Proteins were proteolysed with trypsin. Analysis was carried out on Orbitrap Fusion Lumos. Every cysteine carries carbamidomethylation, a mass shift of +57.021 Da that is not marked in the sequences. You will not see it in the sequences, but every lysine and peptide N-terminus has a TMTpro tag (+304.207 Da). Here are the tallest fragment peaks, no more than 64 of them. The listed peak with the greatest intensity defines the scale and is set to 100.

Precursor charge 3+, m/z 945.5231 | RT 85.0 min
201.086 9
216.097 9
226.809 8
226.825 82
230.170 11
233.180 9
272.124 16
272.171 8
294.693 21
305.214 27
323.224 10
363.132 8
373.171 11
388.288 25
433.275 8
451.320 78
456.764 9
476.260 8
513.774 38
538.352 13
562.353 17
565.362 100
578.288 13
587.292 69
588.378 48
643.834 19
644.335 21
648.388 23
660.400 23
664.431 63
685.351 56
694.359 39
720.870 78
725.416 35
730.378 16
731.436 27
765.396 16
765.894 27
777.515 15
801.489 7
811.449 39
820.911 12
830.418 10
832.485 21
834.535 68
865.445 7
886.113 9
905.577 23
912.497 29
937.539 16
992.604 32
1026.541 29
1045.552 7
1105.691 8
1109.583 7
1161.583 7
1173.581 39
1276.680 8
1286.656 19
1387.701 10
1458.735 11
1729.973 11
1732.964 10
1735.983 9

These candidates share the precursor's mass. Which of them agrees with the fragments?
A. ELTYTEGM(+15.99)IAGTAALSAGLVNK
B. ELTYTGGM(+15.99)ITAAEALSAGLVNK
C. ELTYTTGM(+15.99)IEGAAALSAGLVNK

Candidate B: ELTYTGGM(+15.99)ITAAEALSAGLVNK.

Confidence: 99%
Fragment matches: 216.097 -> int. TGG; 272.124 -> int. AAE; 305.214 -> tag ion; 363.132 -> int. TGGM(+15.99); 373.171 -> int. TAAE; 451.320 -> y1; 565.362 -> y2; 648.388 -> b3; 664.431 -> y3; 777.515 -> y4; 811.449 -> b4; 834.535 -> y5; 905.577 -> y6; 912.497 -> b5; 992.604 -> y7; 1026.541 -> b7; 1105.691 -> y8; 1109.583 -> b8-CH4SO; 1173.581 -> b8; 1286.656 -> b9; 1387.701 -> b10; 1458.735 -> b11